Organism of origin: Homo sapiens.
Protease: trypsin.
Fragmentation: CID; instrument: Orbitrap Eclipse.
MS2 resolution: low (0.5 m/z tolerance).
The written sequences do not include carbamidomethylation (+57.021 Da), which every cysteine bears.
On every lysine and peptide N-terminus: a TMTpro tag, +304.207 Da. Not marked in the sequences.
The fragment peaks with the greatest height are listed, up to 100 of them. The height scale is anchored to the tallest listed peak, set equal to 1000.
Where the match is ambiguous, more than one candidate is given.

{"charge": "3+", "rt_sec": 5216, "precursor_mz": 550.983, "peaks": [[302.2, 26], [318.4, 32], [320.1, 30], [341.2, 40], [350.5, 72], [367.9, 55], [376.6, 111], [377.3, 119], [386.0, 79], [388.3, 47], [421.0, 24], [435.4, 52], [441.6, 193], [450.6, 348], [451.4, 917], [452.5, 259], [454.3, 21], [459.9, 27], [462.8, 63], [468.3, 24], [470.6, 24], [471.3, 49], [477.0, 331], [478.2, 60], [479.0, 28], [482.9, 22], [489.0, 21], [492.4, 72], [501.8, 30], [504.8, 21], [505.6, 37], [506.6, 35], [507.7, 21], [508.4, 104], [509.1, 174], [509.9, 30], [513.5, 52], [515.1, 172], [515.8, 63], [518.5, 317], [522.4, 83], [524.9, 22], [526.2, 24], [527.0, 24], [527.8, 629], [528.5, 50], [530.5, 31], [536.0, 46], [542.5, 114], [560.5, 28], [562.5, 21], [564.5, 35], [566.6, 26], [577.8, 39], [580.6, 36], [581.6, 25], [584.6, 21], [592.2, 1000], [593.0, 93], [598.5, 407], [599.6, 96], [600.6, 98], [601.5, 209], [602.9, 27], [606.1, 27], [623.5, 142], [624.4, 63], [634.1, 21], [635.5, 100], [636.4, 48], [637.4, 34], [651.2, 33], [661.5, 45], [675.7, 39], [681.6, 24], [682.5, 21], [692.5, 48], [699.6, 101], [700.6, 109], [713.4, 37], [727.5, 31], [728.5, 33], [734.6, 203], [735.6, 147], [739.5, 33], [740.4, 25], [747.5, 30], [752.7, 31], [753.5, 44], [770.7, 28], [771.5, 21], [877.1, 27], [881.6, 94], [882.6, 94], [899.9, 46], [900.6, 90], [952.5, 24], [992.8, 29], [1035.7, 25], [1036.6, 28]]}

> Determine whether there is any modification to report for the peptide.
No, none to report.

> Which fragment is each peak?
592.2 (b8-18^2), 451.4 (y1), 527.8 (b7^2), 598.5 (y2), 450.6 (y5-18^2), 477.0 (b6^2), 518.5 (b7-18^2), 452.5 (y1 M+1), 734.6 (b4), 441.6 (b5^2), 509.1 (y6^2), 699.6 (y3), 635.5 (b3), 599.6 (y2 M+1), 881.6 (b5), 900.6 (y5-17), 636.4 (b3 M+1), 770.7 (y4), 952.5 (b6)

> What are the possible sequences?
SNEVFATFK (high, 99%)

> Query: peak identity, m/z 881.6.
The signal at m/z 881.6 is annotated b5: the first 5 residues (SNEVF), charge 1+.

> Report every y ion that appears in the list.
y1, y2, y3, y4 and y6.